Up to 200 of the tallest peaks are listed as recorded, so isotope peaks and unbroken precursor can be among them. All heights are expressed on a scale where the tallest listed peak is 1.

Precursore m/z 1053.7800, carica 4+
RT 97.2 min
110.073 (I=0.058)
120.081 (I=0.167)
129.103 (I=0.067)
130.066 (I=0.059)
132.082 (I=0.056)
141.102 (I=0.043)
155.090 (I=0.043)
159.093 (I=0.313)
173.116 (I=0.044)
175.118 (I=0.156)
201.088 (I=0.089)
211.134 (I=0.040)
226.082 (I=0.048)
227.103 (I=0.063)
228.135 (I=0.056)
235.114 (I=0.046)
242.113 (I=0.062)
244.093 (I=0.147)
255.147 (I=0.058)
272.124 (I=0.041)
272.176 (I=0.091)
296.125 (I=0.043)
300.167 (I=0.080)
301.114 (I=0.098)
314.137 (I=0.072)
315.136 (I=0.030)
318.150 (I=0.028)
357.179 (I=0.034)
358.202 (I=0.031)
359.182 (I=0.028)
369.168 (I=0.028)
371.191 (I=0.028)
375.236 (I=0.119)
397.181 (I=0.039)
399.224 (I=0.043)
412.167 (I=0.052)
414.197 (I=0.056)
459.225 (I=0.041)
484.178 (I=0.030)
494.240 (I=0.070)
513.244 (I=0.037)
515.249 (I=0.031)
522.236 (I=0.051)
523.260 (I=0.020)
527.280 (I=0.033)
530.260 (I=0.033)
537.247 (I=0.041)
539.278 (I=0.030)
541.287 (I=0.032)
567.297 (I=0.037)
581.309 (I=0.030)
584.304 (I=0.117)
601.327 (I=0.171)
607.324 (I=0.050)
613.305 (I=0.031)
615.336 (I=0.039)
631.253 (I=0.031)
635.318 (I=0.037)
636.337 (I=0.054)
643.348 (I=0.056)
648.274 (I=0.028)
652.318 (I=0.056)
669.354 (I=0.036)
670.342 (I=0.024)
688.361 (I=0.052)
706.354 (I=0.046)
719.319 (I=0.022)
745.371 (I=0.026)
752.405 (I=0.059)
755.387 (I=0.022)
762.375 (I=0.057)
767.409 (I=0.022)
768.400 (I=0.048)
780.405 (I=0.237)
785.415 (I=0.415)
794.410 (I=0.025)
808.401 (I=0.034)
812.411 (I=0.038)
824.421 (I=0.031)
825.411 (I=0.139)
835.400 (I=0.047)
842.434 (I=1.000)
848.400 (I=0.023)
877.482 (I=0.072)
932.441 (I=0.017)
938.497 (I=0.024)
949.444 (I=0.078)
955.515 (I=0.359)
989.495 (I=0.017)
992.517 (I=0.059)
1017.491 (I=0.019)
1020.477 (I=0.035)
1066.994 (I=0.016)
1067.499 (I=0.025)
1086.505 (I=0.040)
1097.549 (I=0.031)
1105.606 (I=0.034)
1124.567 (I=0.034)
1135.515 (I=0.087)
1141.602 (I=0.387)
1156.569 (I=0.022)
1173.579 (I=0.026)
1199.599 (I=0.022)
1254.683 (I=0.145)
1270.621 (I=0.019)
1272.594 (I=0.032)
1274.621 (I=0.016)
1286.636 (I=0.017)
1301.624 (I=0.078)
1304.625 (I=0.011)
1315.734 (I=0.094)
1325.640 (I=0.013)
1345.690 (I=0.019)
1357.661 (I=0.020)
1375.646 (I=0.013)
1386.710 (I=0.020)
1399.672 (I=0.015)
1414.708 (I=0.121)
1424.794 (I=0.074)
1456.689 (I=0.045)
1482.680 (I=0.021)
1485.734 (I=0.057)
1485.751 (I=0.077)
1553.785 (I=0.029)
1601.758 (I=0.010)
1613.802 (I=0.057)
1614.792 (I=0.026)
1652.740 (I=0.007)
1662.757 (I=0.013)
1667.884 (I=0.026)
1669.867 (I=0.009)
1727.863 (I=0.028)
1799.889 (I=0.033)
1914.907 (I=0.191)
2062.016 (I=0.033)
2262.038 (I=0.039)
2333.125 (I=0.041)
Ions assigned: 175.118 is y1, 375.236 is y3, 601.327 is y5, 688.361 is y6, 785.415 is y7, 842.434 is y8, 955.515 is y9, 1141.602 is y10, 1254.683 is y11, 1424.794 is y13, 1667.884 is y15, 459.225 is b5, 530.260 is b6, 643.348 is b7, 780.405 is b8, 1097.549 is b11, 1301.624 is b13, 1414.708 is b14, 1485.751 is b15, 1799.889 is b18, 1914.907 is b19, 1066.994 is b21 2+, 2262.038 is b22, 2333.125 is b23, 358.202 is y3-NH3, 584.304 is y5-NH3, 670.342 is y6-H2O, 767.409 is y7-H2O, 768.400 is y7-NH3, 824.421 is y8-H2O, 825.411 is y8-NH3, 938.497 is y9-NH3, 1124.567 is y10-NH3, 255.147 is b3-H2O, 762.375 is b8-H2O, 949.444 is b19-NH3 2+, 752.405 is a8, 1386.710 is a14, 201.088 is int. AE, 226.082 is int. EN-H2O, 227.103 is int. PE, 228.135 is int. IN, 242.113 is int. GPS, 244.093 is int. EN, 272.124 is int. AEA, 296.125 is int. SPE-H2O, 301.114 is int. NAD, 314.137 is int. SPE, 357.179 is int. INE, 371.191 is int. ADAI, 414.197 is int. INEG, 522.236 is int. PGYGF, 635.318 is int. PGYGFL, 110.073 is H immonium, 120.081 is F immonium, 159.093 is W immonium, 1067.499 is b21 2+ isotope
Top hit: KSGADAIHPGYGFLAENADFAEAVINEGLIWIGPSPESIR
Match probability: 99%
Chemical formula: C191H287N49O59
Calculated monoisotopic mass: 4211.0964 Da
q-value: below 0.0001
Species: Corynebacterium glutamicum
Measured neutral mass: 4211.091 Da

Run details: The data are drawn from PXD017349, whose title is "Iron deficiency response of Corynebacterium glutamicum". The biological material was derived from Corynebacterium glutamicum ATCC 13032. Cells disrupted by bead beating; soluble proteins digested in solution with trypsin; ultrafiltered through a 10 kDa filter; nanoLC-MS/MS shotgun (DDA) and SWATH-MS on a TripleTOF 6600. Conditions of this sample: strain: ATCC 13032; genotype: wild type; material: cells; medium: glucose minimal medium; time: late exponential phase; treatment: regular iron; dose: 36 µM iron. The proteins were cleaved with trypsin. Data acquired on TripleTOF 6600.